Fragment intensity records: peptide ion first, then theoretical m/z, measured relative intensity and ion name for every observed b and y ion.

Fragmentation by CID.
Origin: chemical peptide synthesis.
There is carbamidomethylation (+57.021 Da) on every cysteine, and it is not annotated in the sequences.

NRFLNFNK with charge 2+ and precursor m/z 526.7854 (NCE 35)
- 147.1128 (1) "y(1)"
- 261.1557 (30) "y(2)"
- 266.1555 (1) "b(4)^2+"
- 271.1513 (22) "b(2)"
- 318.1792 (1) "y(5)^2+"
- 323.1770 (3) "b(5)^2+"
- 396.7112 (6) "b(6)^2+"
- 408.2242 (26) "y(3)"
- 418.2197 (22) "b(3)"
- 453.7327 (3) "b(7)^2+"
- 469.7640 (5) "y(7)^2+"
- 522.2671 (4) "y(4)"
- 531.3038 (26) "b(4)"
- 635.3511 (8) "y(5)"
- 645.3467 (92) "b(5)"
- 782.4196 (23) "y(6)"
- 792.4152 (100) "b(6)"
- 906.4581 (86) "b(7)"
- 938.5207 (1) "y(7)"

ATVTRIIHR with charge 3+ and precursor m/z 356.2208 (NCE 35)
- 156.5926 (1) "y(2)^2+"
- 173.0921 (9) "b(2)"
- 175.1190 (2) "y(1)"
- 213.1346 (1) "y(3)^2+"
- 265.1583 (1) "b(5)^2+"
- 269.6766 (1) "y(4)^2+"
- 272.1605 (1) "b(3)"
- 312.1779 (4) "y(2)"
- 321.7003 (1) "b(6)^2+"
- 347.7272 (2) "y(5)^2+"
- 373.2082 (1) "b(4)"
- 378.2423 (1) "b(7)^2+"
- 398.2510 (19) "y(6)^2+"
- 425.2619 (2) "y(3)"
- 446.7718 (1) "b(8)^2+"
- 447.7852 (100) "y(7)^2+"
- 498.3091 (11) "y(8)^2+"
- 529.3093 (1) "b(5)"
- 538.3460 (1) "y(4)"
- 642.3933 (1) "b(6)"
- 694.4471 (1) "y(5)"
- 755.4774 (1) "b(7)"

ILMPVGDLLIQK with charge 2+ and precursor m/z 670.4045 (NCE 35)
- 227.1754 (19) "b(2)"
- 275.1714 (3) "y(2)"
- 358.2159 (13) "b(3)"
- 365.2289 (1) "y(6)^2+"
- 388.2554 (3) "y(3)"
- 393.7396 (2) "y(7)^2+"
- 443.2738 (1) "y(8)^2+"
- 455.2686 (1) "b(4)"
- 491.8002 (49) "y(9)^2+"
- 501.3395 (2) "y(4)"
- 554.3371 (3) "b(5)"
- 557.3204 (98) "y(10)^2+"
- 611.3585 (2) "b(6)"
- 613.8625 (1) "y(11)^2+"
- 614.4236 (4) "y(5)"
- 726.3855 (1) "b(7)"
- 729.4505 (2) "y(6)"
- 786.4720 (30) "y(7)"
- 839.4695 (2) "b(8)"
- 885.5404 (3) "y(8)"
- 952.5536 (3) "b(9)"
- 982.5931 (100) "y(9)"
- 1065.6377 (3) "b(10)"
- 1113.6337 (19) "y(10)"
- 1193.6963 (2) "b(11)"
- 1226.7177 (1) "y(11)"